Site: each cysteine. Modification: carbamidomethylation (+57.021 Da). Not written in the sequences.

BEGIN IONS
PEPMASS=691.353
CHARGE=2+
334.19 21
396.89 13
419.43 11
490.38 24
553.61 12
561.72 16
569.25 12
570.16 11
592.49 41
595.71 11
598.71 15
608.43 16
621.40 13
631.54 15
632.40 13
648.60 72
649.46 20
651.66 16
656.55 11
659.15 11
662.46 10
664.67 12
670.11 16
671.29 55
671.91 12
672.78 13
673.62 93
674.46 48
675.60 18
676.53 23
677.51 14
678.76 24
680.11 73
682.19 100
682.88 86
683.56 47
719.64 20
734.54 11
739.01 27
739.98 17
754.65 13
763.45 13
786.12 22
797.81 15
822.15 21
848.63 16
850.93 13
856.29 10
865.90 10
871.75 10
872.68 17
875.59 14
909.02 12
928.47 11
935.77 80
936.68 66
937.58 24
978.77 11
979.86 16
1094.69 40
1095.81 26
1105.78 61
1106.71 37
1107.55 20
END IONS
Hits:
#1 YLGLSEASSADIR - favoured
#2 YIGLSEASASDIR - outside chance
More than one sequence is compatible with the scan.
Precursor neutral mass: 1380.691 Da
Peak assignments (first sequence): 334.19 -> b3 | 419.43 -> a4 | 553.61 -> y11^2 | 631.54 -> y6-17 | 648.60 -> y6 | 649.46 -> y6 M+1 | 682.19 -> precursor-18^2 | 719.64 -> y7 | 734.54 -> b7 | 848.63 -> y8 | 935.77 -> y9 | 979.86 -> b10 | 1094.69 -> b11 | 1095.81 -> b11 M+1 | 1105.78 -> y11 | 1106.71 -> y11 M+1

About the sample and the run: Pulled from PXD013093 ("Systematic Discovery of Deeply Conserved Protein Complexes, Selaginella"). The sample material stems from Selaginella moellendorffii. Sample details: run type: fraction series; material: green tissue; extract: native protein extract, size exclusion chromatography; fraction: SEC fraction 33. enzyme=trypsin. Source instrument: Orbitrap Fusion Lumos. Fragment tolerance: 0.5 m/z.